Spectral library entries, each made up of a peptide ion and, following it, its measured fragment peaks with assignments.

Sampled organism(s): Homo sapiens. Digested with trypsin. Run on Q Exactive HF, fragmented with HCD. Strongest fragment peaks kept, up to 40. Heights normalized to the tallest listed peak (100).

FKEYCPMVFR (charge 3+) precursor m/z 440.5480
102.056	7	E immonium
104.053	6	M immonium
107.050	6	?
110.072	19	?
120.081	100	F immonium
129.103	40	?
130.087	13	?
131.081	10	?
136.076	16	Y immonium
147.113	18	?
159.076	10	?
159.092	16	?
171.113	9	?
175.119	20	y1
201.105	6	?
216.689	9	?
219.150	39	internal VF-CO
247.144	8	internal VF
260.197	6	?
269.107	8	?
276.171	5	b2
305.162	9	y2-NH3
322.187	20	y2
325.178	11	y5++
333.194	9	?
370.675	7	?
382.192	6	?
384.674	13	b6++
391.239	6	?
421.257	50	y3
446.279	6	?
528.298	9	?
552.298	29	y4
632.341	32	?
642.387	7	?
649.351	19	y5
671.284	10	b5
731.410	8	?
755.466	5	?
902.539	6	?
Certainty: 98%